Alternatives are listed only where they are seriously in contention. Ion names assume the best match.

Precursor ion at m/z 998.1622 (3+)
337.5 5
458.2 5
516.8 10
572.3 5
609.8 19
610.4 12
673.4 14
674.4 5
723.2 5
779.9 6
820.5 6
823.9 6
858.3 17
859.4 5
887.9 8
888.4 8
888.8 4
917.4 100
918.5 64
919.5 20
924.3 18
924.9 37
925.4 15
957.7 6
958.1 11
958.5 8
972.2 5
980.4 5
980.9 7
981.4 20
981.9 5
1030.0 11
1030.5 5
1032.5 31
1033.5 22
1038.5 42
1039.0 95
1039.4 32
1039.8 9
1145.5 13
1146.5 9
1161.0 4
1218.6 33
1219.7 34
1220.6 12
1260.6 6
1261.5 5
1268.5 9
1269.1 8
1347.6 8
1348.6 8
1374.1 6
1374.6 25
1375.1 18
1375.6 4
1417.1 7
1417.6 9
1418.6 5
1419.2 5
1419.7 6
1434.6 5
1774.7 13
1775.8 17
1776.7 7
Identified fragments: 917.4 is y8, 1039.0 is b15²⁺, 918.5 is y8 M+1, 924.9 is b13²⁺, 1218.6 is b7, 1032.5 is y9 or b6, 1374.6 is b21²⁺, 981.4 is y17²⁺ or b14²⁺, 609.8 is b7²⁺, 1775.8 is y16 M+1, 858.3 is b12-H2O²⁺ or b12-NH3²⁺, 673.4 is b3, 1774.7 is y16, 1145.5 is y10, 1030.0 is b15-NH3²⁺ or b15-H2O²⁺, 516.8 is b6²⁺ or y9²⁺, 1268.5 is b19²⁺, 1417.6 is y13-NH3, 1146.5 is y10 M+1, 887.9 is y16²⁺, 1348.6 is y12 M+1, 1347.6 is y12, 823.9 is b11²⁺, 779.9 is b10²⁺, 1260.6 is y11, 1261.5 is y11 M+1, 572.3 is y5, 1434.6 is y13, 458.2 is y4, 1418.6 is y13-NH3 M+1
Plausible peptides:
1. [+304.2071]-RPDFVLWPENSSDIDPFTNPDAR [confident]
Modified residues: a TMTpro tag on the N-terminus | Chemical formula: C128[13C]7H199N33[15N]2O42 | Precursor mass error: -1.3 ppm | Explained intensity: 62% | Cleavages seen: 10 of 22 | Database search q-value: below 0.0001 | Taxon: Streptomyces formicae

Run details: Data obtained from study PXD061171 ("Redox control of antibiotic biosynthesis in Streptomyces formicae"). Species of origin: Streptomyces formicae. Sample details: material: whole-cell biomass; medium: SFM agar; time: 5 days growth. The proteins were cleaved with trypsin. MS2 spectra: CID, acquired on Orbitrap Eclipse. Expect fragment mass errors of up to 0.5 m/z.